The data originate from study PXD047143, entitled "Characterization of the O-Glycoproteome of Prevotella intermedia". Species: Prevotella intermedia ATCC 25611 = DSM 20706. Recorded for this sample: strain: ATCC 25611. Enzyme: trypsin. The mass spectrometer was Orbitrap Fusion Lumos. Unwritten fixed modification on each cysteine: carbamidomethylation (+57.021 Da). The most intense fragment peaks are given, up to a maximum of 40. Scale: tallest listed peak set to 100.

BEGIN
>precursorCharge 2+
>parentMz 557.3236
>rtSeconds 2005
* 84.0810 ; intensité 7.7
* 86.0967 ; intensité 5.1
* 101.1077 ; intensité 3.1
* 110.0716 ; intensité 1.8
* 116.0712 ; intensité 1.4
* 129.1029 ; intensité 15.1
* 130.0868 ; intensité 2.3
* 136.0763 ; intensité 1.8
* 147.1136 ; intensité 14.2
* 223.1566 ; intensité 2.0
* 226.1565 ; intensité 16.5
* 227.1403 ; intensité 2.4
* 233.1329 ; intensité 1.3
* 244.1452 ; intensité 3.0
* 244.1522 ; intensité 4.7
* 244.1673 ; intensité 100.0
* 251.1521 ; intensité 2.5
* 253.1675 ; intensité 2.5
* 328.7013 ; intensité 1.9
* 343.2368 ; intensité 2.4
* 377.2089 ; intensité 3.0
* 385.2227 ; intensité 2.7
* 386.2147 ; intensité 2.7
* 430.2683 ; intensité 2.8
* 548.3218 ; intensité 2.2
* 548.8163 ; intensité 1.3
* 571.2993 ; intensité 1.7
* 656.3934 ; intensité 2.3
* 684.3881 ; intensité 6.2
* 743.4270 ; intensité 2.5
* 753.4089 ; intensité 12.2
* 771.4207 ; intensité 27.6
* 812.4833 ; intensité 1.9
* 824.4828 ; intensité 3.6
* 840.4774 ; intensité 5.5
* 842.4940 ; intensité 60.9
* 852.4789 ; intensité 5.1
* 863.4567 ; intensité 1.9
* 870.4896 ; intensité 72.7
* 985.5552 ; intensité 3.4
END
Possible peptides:
1) LRDWISVPK (confidence 99%)
Mods: none
Elemental formula: C52H84N14O13
Share of listed intensity explained: 91%
Backbone bonds with an ion: 6 of 8
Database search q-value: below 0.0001
Order not fixed by the main ion series: L1-D3
Ion assignments:
m/z 147.1136: y1
m/z 244.1673: y2
m/z 343.2368: y3
m/z 430.2683: y4
m/z 385.2227: b3
m/z 571.2993: b4
m/z 684.3881: b5
m/z 771.4207: b6
m/z 386.2147: b6(2+)
m/z 870.4896: b7
m/z 129.1029: y1-18
m/z 130.0868: y1-17
m/z 226.1565: y2-18
m/z 227.1403: y2-17
m/z 253.1675: b2-17
m/z 753.4089: b6-18
m/z 377.2089: b6-18(2+)
m/z 852.4789: b7-18
m/z 656.3934: a5
m/z 743.4270: a6
m/z 842.4940: a7
m/z 548.3218: precursor-18(2+)
m/z 548.8163: precursor-17(2+)
m/z 84.0810: imm K-17
m/z 86.0967: imm L/I
m/z 101.1077: imm K